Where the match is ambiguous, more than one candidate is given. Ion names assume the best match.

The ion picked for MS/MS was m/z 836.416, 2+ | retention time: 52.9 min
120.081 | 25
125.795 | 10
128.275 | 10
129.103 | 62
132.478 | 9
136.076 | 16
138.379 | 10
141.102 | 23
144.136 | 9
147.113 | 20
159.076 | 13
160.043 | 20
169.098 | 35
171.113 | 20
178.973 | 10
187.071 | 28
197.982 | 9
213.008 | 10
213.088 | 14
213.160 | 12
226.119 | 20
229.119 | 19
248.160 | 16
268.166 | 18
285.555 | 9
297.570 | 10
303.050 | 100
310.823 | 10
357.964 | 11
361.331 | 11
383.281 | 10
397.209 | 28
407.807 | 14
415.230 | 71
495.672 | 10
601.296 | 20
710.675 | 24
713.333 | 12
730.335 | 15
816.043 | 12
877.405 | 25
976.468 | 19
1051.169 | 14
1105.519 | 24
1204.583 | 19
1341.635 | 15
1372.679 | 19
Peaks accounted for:
mz,ion
147.113,y1+
415.230,y4+
601.296,y6+
730.335,y7+
877.405,y8+
976.468,y9+
1105.519,y10+
1204.583,y11+
1372.679,y13+
187.071,b2+
397.209,b4+
129.103,y1-H2O+
159.076,a2+
268.166,internal PAV
120.081,imm(F)
Best candidate: DAIPAVEVFEGEPGNK, 0.99
PTMs: none; Elemental formula: C74H114N18O26; Calculated monoisotopic mass: 1670.8152 Da; Matched intensity: 43%; Bond coverage: 11 of 15; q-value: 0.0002; From protein: Peroxiredoxin-5, mitochondrial (PRDX5, P30044); Location: 60-75; Species: Homo sapiens; Observed mass: 1670.817 Da; Peptide ends: one end was not made by the enzyme; Residues whose order the peaks leave open: D1-A2, G11-E12, P13-N15

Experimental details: Source organism: Homo sapiens. Experimental condition: material: organoid conditioned medium; treatment: forskolin; dose: 10 µM; time: 24 h secretion after 5 days differentiation; extract: 10 kDa filtrate, endogenous peptides. Protease used: trypsin. Instrument = Q Exactive HF; fragmentation = HCD.